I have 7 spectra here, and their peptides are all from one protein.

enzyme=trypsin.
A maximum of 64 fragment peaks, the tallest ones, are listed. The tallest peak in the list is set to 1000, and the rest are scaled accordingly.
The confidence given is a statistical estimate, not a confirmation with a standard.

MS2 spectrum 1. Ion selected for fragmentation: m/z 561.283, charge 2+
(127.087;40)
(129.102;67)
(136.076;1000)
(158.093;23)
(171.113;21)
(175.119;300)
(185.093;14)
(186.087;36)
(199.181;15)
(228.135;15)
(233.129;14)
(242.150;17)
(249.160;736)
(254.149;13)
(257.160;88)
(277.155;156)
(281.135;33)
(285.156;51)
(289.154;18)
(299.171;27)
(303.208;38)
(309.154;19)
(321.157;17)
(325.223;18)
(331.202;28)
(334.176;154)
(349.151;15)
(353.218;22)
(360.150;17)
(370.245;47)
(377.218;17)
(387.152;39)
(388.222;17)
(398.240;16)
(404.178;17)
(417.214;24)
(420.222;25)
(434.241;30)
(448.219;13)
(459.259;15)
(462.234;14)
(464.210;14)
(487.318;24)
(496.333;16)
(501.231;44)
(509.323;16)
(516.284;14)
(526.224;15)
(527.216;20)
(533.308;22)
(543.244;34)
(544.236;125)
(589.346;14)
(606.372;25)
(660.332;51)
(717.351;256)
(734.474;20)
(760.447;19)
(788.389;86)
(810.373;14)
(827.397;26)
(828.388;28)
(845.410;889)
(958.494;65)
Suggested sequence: YLGAGVPSSDR
Match probability: 99%
Other possibilities: none found
Assignments:
(127.087;40) (unknown)
(129.102;67) (unknown)
(136.076;1000) (immonium Y)
(158.093;23) (y1-NH3)
(171.113;21) (LG internal)
(175.119;300) (y1)
(185.093;14) (PS internal)
(186.087;36) (GAG internal)
(199.181;15) (unknown)
(228.135;15) (AGV internal)
(233.129;14) (unknown)
(242.150;17) (LGA internal)
(249.160;736) (a2)
(254.149;13) (GVP internal)
(257.160;88) (unknown)
(277.155;156) (b2)
(281.135;33) (y5++)
(285.156;51) (GAGV internal)
(289.154;18) (unknown)
(299.171;27) (LGAG internal)
(303.208;38) (unknown)
(309.154;19) (unknown)
(321.157;17) (unknown)
(325.223;18) (unknown)
(331.202;28) (unknown)
(334.176;154) (b3)
(349.151;15) (unknown)
(353.218;22) (unknown)
(360.150;17) (y3-NH3)
(370.245;47) (unknown)
(377.218;17) (unknown)
(387.152;39) (PSSD internal)
(388.222;17) (unknown)
(398.240;16) (unknown)
(404.178;17) (unknown)
(417.214;24) (unknown)
(420.222;25) (unknown)
(434.241;30) (a5)
(448.219;13) (unknown)
(459.259;15) (unknown)
(462.234;14) (b5)
(464.210;14) (y4)
(487.318;24) (unknown)
(496.333;16) (unknown)
(501.231;44) (unknown)
(509.323;16) (unknown)
(516.284;14) (unknown)
(526.224;15) (unknown)
(527.216;20) (unknown)
(533.308;22) (unknown)
(543.244;34) (unknown)
(544.236;125) (y5-NH3)
(589.346;14) (unknown)
(606.372;25) (unknown)
(660.332;51) (y6)
(717.351;256) (y7)
(734.474;20) (unknown)
(760.447;19) (unknown)
(788.389;86) (y8)
(810.373;14) (unknown)
(827.397;26) (y9-H2O)
(828.388;28) (y9-NH3)
(845.410;889) (y9)
(958.494;65) (y10)

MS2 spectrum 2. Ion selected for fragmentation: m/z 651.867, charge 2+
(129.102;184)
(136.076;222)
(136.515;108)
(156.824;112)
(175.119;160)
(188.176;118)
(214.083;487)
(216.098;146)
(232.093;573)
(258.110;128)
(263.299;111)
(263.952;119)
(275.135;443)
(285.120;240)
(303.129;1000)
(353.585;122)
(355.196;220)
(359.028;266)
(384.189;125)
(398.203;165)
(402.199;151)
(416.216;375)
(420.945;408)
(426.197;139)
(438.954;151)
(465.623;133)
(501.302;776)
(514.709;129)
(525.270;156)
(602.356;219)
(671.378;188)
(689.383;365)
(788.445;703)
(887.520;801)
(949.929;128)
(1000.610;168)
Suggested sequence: SSGAIVVSTPSAVK
Match probability: 99%
Other possibilities: none found
Assignments:
(129.102;184) (y1-H2O)
(136.076;222) (unknown)
(136.515;108) (unknown)
(156.824;112) (unknown)
(175.119;160) (unknown)
(188.176;118) (unknown)
(214.083;487) (b3-H2O)
(216.098;146) (SGA internal)
(232.093;573) (b3)
(258.110;128) (unknown)
(263.299;111) (unknown)
(263.952;119) (unknown)
(275.135;443) (a4)
(285.120;240) (b4-H2O)
(303.129;1000) (b4)
(353.585;122) (unknown)
(355.196;220) (PSAV internal)
(359.028;266) (unknown)
(384.189;125) (unknown)
(398.203;165) (b5-H2O)
(402.199;151) (unknown)
(416.216;375) (b5)
(420.945;408) (unknown)
(426.197;139) (unknown)
(438.954;151) (unknown)
(465.623;133) (unknown)
(501.302;776) (y5)
(514.709;129) (unknown)
(525.270;156) (unknown)
(602.356;219) (y6)
(671.378;188) (y7-H2O)
(689.383;365) (y7)
(788.445;703) (y8)
(887.520;801) (y9)
(949.929;128) (unknown)
(1000.610;168) (y10)

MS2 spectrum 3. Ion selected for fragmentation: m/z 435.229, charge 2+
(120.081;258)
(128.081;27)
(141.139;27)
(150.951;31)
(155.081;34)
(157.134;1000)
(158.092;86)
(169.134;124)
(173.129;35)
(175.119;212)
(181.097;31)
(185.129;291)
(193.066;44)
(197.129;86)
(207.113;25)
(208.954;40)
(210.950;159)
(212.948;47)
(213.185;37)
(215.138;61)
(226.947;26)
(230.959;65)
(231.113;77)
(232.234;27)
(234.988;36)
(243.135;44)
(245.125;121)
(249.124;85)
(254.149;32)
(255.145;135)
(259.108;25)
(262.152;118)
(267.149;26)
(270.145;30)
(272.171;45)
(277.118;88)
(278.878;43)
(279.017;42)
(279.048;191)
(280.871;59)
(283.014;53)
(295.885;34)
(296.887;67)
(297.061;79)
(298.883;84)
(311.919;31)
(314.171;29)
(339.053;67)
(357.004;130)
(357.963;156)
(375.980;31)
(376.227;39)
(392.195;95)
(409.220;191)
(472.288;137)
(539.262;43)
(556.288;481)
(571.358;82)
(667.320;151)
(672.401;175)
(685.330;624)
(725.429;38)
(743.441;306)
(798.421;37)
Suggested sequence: ALEFFSR
Match probability: 99%
Other possibilities: none found
Assignments:
(120.081;258) (immonium F)
(128.081;27) (unknown)
(141.139;27) (unknown)
(150.951;31) (unknown)
(155.081;34) (unknown)
(157.134;1000) (a2)
(158.092;86) (y1-NH3)
(169.134;124) (unknown)
(173.129;35) (unknown)
(175.119;212) (y1)
(181.097;31) (unknown)
(185.129;291) (b2)
(193.066;44) (unknown)
(197.129;86) (unknown)
(207.113;25) (unknown)
(208.954;40) (unknown)
(210.950;159) (unknown)
(212.948;47) (unknown)
(213.185;37) (unknown)
(215.138;61) (LE-CO internal)
(226.947;26) (unknown)
(230.959;65) (unknown)
(231.113;77) (unknown)
(232.234;27) (unknown)
(234.988;36) (unknown)
(243.135;44) (LE internal)
(245.125;121) (y2-NH3)
(249.124;85) (EF-CO internal)
(254.149;32) (unknown)
(255.145;135) (unknown)
(259.108;25) (EF-H2O internal)
(262.152;118) (y2)
(267.149;26) (unknown)
(270.145;30) (unknown)
(272.171;45) (unknown)
(277.118;88) (EF internal)
(278.878;43) (unknown)
(279.017;42) (unknown)
(279.048;191) (unknown)
(280.871;59) (unknown)
(283.014;53) (unknown)
(295.885;34) (unknown)
(296.887;67) (unknown)
(297.061;79) (unknown)
(298.883;84) (unknown)
(311.919;31) (unknown)
(314.171;29) (b3)
(339.053;67) (unknown)
(357.004;130) (unknown)
(357.963;156) (unknown)
(375.980;31) (unknown)
(376.227;39) (unknown)
(392.195;95) (y3-NH3)
(409.220;191) (y3)
(472.288;137) (unknown)
(539.262;43) (y4-NH3)
(556.288;481) (y4)
(571.358;82) (unknown)
(667.320;151) (y5-H2O)
(672.401;175) (unknown)
(685.330;624) (y5)
(725.429;38) (unknown)
(743.441;306) (unknown)
(798.421;37) (y6)

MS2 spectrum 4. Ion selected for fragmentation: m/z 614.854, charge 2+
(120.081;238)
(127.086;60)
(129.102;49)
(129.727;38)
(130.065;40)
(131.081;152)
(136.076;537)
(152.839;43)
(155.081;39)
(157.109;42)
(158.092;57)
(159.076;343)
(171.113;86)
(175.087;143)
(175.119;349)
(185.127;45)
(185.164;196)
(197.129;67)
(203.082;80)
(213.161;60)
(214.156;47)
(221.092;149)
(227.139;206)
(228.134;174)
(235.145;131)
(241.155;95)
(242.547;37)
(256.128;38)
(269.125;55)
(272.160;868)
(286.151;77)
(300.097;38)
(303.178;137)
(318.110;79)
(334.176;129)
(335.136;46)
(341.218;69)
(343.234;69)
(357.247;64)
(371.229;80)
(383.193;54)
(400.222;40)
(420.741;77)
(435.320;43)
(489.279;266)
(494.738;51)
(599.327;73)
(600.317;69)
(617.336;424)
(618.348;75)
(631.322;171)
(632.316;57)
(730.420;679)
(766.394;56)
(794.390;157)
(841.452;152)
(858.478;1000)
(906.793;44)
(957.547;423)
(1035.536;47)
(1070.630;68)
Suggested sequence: SALVQLQSVQR
Match probability: 99%
Other possibilities: none found
Assignments:
(120.081;238) (unknown)
(127.086;60) (unknown)
(129.102;49) (unknown)
(129.727;38) (unknown)
(130.065;40) (unknown)
(131.081;152) (a2)
(136.076;537) (unknown)
(152.839;43) (unknown)
(155.081;39) (unknown)
(157.109;42) (y1-H2O)
(158.092;57) (y1-NH3)
(159.076;343) (b2)
(171.113;86) (unknown)
(175.087;143) (unknown)
(175.119;349) (y1)
(185.127;45) (AL internal)
(185.164;196) (LV-CO internal)
(197.129;67) (unknown)
(203.082;80) (unknown)
(213.161;60) (LV internal)
(214.156;47) (unknown)
(221.092;149) (unknown)
(227.139;206) (unknown)
(228.134;174) (VQ internal)
(235.145;131) (unknown)
(241.155;95) (unknown)
(242.547;37) (unknown)
(256.128;38) (unknown)
(269.125;55) (unknown)
(272.160;868) (b3)
(286.151;77) (y2-NH3)
(300.097;38) (unknown)
(303.178;137) (y2)
(318.110;79) (unknown)
(334.176;129) (unknown)
(335.136;46) (unknown)
(341.218;69) (LVQ internal)
(343.234;69) (a4)
(357.247;64) (unknown)
(371.229;80) (b4)
(383.193;54) (unknown)
(400.222;40) (unknown)
(420.741;77) (y7-H2O++)
(435.320;43) (unknown)
(489.279;266) (y4)
(494.738;51) (unknown)
(599.327;73) (y5-H2O)
(600.317;69) (unknown)
(617.336;424) (y5)
(618.348;75) (unknown)
(631.322;171) (unknown)
(632.316;57) (unknown)
(730.420;679) (y6)
(766.394;56) (unknown)
(794.390;157) (unknown)
(841.452;152) (y7-NH3)
(858.478;1000) (y7)
(906.793;44) (unknown)
(957.547;423) (y8)
(1035.536;47) (unknown)
(1070.630;68) (y9)

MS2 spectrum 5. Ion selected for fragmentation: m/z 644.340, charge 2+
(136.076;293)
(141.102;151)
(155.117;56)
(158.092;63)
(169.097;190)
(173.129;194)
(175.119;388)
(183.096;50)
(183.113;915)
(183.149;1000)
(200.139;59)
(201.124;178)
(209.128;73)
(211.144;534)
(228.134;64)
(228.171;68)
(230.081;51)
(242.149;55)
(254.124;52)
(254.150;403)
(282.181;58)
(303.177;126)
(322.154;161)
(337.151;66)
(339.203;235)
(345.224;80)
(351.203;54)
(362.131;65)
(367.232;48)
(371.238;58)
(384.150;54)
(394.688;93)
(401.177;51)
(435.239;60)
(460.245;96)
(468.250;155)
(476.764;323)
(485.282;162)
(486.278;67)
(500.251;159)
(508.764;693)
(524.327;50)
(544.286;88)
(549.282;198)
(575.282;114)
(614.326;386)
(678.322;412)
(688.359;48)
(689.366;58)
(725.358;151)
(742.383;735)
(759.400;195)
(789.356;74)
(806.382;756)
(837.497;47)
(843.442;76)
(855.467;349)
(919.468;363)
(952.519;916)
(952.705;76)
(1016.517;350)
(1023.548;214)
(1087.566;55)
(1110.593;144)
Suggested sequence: LSAPLQENIM[+15.9949]R
Match probability: 99%
Other possibilities: none found
Assignments:
(136.076;293) (unknown)
(141.102;151) (AP-CO internal)
(155.117;56) (unknown)
(158.092;63) (y1-NH3)
(169.097;190) (AP internal)
(173.129;194) (a2)
(175.119;388) (y1)
(183.096;50) (unknown)
(183.113;915) (b2-H2O)
(183.149;1000) (PL-CO internal)
(200.139;59) (NI-CO internal)
(201.124;178) (b2)
(209.128;73) (unknown)
(211.144;534) (PL internal)
(228.134;64) (NI internal)
(228.171;68) (unknown)
(230.081;51) (unknown)
(242.149;55) (LQ internal)
(254.124;52) (unknown)
(254.150;403) (b3-H2O)
(282.181;58) (APL internal)
(303.177;126) (unknown)
(322.154;161) (y2)
(337.151;66) (unknown)
(339.203;235) (PLQ internal)
(345.224;80) (unknown)
(351.203;54) (b4-H2O)
(362.131;65) (unknown)
(367.232;48) (unknown)
(371.238;58) (y3-CH4SO)
(384.150;54) (unknown)
(394.688;93) (y6-H2O++)
(401.177;51) (unknown)
(435.239;60) (y3)
(460.245;96) (unknown)
(468.250;155) (unknown)
(476.764;323) (y8-CH4SO++)
(485.282;162) (y4-CH4SO)
(486.278;67) (unknown)
(500.251;159) (y8-NH3++)
(508.764;693) (y8++)
(524.327;50) (unknown)
(544.286;88) (y9++)
(549.282;198) (y4)
(575.282;114) (unknown)
(614.326;386) (y5-CH4SO)
(678.322;412) (y5)
(688.359;48) (unknown)
(689.366;58) (unknown)
(725.358;151) (unknown)
(742.383;735) (y6-CH4SO)
(759.400;195) (unknown)
(789.356;74) (y6-NH3)
(806.382;756) (y6)
(837.497;47) (unknown)
(843.442;76) (unknown)
(855.467;349) (y7-CH4SO)
(919.468;363) (y7)
(952.519;916) (y8-CH4SO)
(952.705;76) (unknown)
(1016.517;350) (y8)
(1023.548;214) (unknown)
(1087.566;55) (y9)
(1110.593;144) (y10-CH4SO)
Likely interfering peptide: ESYM[+15.9949]ALDDAVR (2+, m/z 643.29): y3 345.224, y5 575.282, y6 688.359, y7 759.400

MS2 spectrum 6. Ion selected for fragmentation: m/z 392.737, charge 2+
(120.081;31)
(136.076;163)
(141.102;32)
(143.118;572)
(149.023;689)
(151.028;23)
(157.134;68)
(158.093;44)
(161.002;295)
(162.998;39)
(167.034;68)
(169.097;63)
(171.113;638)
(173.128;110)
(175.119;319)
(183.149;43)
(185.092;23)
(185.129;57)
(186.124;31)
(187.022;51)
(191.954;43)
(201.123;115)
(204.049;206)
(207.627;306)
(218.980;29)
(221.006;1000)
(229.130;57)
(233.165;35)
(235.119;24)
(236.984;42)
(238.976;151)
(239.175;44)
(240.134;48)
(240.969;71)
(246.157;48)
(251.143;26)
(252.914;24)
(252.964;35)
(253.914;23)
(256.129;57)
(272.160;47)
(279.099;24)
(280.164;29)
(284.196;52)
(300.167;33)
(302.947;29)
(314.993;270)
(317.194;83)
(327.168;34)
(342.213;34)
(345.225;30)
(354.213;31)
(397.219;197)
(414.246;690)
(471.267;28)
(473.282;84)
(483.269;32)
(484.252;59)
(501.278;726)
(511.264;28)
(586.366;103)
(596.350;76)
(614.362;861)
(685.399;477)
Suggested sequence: VALSPAAR
Match probability: 99%
Other possibilities: none found
Assignments:
(120.081;31) (unknown)
(136.076;163) (unknown)
(141.102;32) (PA-CO internal)
(143.118;572) (a2)
(149.023;689) (unknown)
(151.028;23) (unknown)
(157.134;68) (AL-CO internal)
(158.093;44) (y1-NH3)
(161.002;295) (unknown)
(162.998;39) (unknown)
(167.034;68) (unknown)
(169.097;63) (PA internal)
(171.113;638) (b2)
(173.128;110) (LS-CO internal)
(175.119;319) (y1)
(183.149;43) (unknown)
(185.092;23) (SP internal)
(185.129;57) (AL internal)
(186.124;31) (unknown)
(187.022;51) (unknown)
(191.954;43) (unknown)
(201.123;115) (LS internal)
(204.049;206) (unknown)
(207.627;306) (y4++)
(218.980;29) (unknown)
(221.006;1000) (unknown)
(229.130;57) (y2-NH3)
(233.165;35) (unknown)
(235.119;24) (unknown)
(236.984;42) (unknown)
(238.976;151) (unknown)
(239.175;44) (unknown)
(240.134;48) (PAA internal)
(240.969;71) (unknown)
(246.157;48) (y2)
(251.143;26) (y5++)
(252.914;24) (unknown)
(252.964;35) (unknown)
(253.914;23) (unknown)
(256.129;57) (SPA internal)
(272.160;47) (ALS internal)
(279.099;24) (unknown)
(280.164;29) (unknown)
(284.196;52) (b3)
(300.167;33) (y3-NH3)
(302.947;29) (unknown)
(314.993;270) (unknown)
(317.194;83) (y3)
(327.168;34) (SPAA internal)
(342.213;34) (unknown)
(345.225;30) (unknown)
(354.213;31) (unknown)
(397.219;197) (y4-NH3)
(414.246;690) (y4)
(471.267;28) (unknown)
(473.282;84) (unknown)
(483.269;32) (y5-H2O)
(484.252;59) (y5-NH3)
(501.278;726) (y5)
(511.264;28) (unknown)
(586.366;103) (unknown)
(596.350;76) (y6-H2O)
(614.362;861) (y6)
(685.399;477) (y7)

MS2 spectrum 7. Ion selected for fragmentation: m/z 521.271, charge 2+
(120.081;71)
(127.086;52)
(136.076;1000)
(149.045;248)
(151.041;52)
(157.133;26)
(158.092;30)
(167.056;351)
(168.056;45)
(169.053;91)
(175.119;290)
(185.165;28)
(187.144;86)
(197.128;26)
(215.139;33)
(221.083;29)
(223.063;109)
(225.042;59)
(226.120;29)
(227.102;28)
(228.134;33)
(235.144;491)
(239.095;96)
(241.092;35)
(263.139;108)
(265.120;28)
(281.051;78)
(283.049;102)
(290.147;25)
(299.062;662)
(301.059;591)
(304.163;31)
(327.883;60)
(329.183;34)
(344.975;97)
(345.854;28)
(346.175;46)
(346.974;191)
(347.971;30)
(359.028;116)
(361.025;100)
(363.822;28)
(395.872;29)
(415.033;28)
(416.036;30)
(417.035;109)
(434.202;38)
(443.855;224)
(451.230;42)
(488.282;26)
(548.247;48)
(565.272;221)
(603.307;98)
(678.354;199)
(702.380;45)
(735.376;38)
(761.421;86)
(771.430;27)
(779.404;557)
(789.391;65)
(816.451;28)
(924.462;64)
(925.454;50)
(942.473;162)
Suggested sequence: VYTLNFER
Match probability: 99%
Other possibilities: none found
Assignments:
(120.081;71) (immonium F)
(127.086;52) (unknown)
(136.076;1000) (immonium Y)
(149.045;248) (unknown)
(151.041;52) (unknown)
(157.133;26) (unknown)
(158.092;30) (y1-NH3)
(167.056;351) (unknown)
(168.056;45) (unknown)
(169.053;91) (unknown)
(175.119;290) (y1)
(185.165;28) (unknown)
(187.144;86) (TL-CO internal)
(197.128;26) (TL-H2O internal)
(215.139;33) (TL internal)
(221.083;29) (unknown)
(223.063;109) (unknown)
(225.042;59) (unknown)
(226.120;29) (unknown)
(227.102;28) (unknown)
(228.134;33) (LN internal)
(235.144;491) (a2)
(239.095;96) (unknown)
(241.092;35) (unknown)
(263.139;108) (b2)
(265.120;28) (YT internal)
(281.051;78) (unknown)
(283.049;102) (unknown)
(290.147;25) (unknown)
(299.062;662) (unknown)
(301.059;591) (unknown)
(304.163;31) (y2)
(327.883;60) (unknown)
(329.183;34) (TLN internal)
(344.975;97) (unknown)
(345.854;28) (unknown)
(346.175;46) (b3-H2O)
(346.974;191) (unknown)
(347.971;30) (unknown)
(359.028;116) (unknown)
(361.025;100) (unknown)
(363.822;28) (unknown)
(395.872;29) (unknown)
(415.033;28) (unknown)
(416.036;30) (unknown)
(417.035;109) (unknown)
(434.202;38) (y3-NH3)
(443.855;224) (unknown)
(451.230;42) (y3)
(488.282;26) (unknown)
(548.247;48) (y4-NH3)
(565.272;221) (y4)
(603.307;98) (unknown)
(678.354;199) (y5)
(702.380;45) (unknown)
(735.376;38) (unknown)
(761.421;86) (unknown)
(771.430;27) (unknown)
(779.404;557) (y6)
(789.391;65) (unknown)
(816.451;28) (unknown)
(924.462;64) (y7-H2O)
(925.454;50) (unknown)
(942.473;162) (y7)

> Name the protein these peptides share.
ubiquitinyl hydrolase 1 (PTSG_07883, F2UGL5, Salpingoeca rosetta).